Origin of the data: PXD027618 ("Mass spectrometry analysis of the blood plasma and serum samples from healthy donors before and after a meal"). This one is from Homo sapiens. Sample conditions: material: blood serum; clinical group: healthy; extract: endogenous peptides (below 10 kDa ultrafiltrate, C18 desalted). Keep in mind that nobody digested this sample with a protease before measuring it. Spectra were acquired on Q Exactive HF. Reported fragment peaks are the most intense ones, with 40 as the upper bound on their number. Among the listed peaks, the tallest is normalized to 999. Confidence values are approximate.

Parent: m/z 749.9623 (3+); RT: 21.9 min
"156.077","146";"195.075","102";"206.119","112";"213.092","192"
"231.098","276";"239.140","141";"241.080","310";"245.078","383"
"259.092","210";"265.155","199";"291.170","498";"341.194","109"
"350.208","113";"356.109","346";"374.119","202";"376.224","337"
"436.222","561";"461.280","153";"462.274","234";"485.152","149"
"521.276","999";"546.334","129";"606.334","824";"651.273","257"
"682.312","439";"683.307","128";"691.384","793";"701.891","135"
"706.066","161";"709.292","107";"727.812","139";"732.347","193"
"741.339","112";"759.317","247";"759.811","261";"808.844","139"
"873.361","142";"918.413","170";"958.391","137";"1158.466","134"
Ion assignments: y1 at 156.077, y3 at 341.194, y6 at 682.312, y8 at 958.391, y10 at 1158.466, y13++ at 759.317, y14++ at 808.844, y15++ at 873.361, b2 at 259.092, b3 at 374.119, b2-H2O at 241.080, b3-H2O at 356.109, b4-H2O at 485.152, a2 at 231.098, y6 iso1 at 683.307, y13++ iso1 at 759.811
Likeliest peptide: EEDEEVTEEAEM[+15.9949]EPEDKGH, probability 99%
Modifications: oxidation on M12
Monoisotopic mass: 2246.8645 Da
Source protein: Tubulin beta-1 chain (TUBB1, Q9H4B7)
Position in protein: 433-451
Protein's organism: Homo sapiens
Neutral mass: 2246.865 Da
Order not shown by the fragments: T7-E9, A10-E11, M12-E13, P14-D16, K17-G18